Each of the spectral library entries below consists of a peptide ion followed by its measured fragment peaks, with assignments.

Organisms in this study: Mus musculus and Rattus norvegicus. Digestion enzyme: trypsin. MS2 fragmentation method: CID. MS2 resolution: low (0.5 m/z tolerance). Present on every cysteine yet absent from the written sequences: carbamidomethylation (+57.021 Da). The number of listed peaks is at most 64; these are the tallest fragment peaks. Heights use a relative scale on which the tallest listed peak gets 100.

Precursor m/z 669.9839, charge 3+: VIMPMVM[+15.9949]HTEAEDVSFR
213.07 2% "b2"
299.21 2%
344.22 2% "b3"
508.29 2% "y4"
555.71 11% "y14^3"
593.48 6%
599.41 42% "y15^3"
600.24 2%
623.34 2% "y5"
637.26 1%
718.90 2%
784.51 4% "y13^2"
800.82 1%
801.56 1%
823.71 3%
824.64 3%
825.46 1%
833.08 100% "y14^2"
833.93 6%
866.63 2%
889.45 2% "y15-18^2"
890.12 2%
898.62 58% "y15^2"
899.44 4%
955.34 1%
1157.56 1%
Est. probability: 85%
Other possibilities: VIMPM[+15.9949]VMHTEAEDVSFR 15%

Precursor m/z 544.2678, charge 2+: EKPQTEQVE
222.14 12%
240.07 45% "b2-18"
247.07 20% "y2"
258.15 5% "b2"
339.21 4%
357.17 9% "y3-18 or b6^2"
358.17 4%
375.13 8% "y3"
392.91 6%
403.06 6%
412.17 14%
430.30 5%
438.55 5%
439.37 7%
447.63 14%
448.27 9%
451.28 8%
452.60 11%
453.24 10%
456.60 12%
458.34 5%
461.76 50%
465.24 13% "b4-18"
470.73 15% "b8^2 or y8-18^2"
481.85 5%
483.30 11% "b4"
486.57 8%
493.24 4%
494.59 10%
495.33 6%
498.53 11%
500.06 6%
502.60 5%
503.52 9%
504.37 26% "y4"
508.10 7%
508.87 6%
510.08 18%
512.05 9%
513.40 5%
515.51 15%
516.37 4%
517.41 30%
518.33 6%
566.31 11% "b5-18"
584.37 7% "b5"
590.52 4%
605.28 15% "y5"
674.40 4%
683.38 11%
695.38 15% "b6-18"
713.41 7% "b6"
802.39 4%
805.47 6%
812.35 18%
813.46 4%
823.40 51% "b7-18"
830.43 100% "y7"
841.47 23% "b7"
904.54 11%
905.49 6%
922.48 69% "b8-18"
940.49 39% "b8"
941.60 4% "b8 M+1"
Est. probability: 99%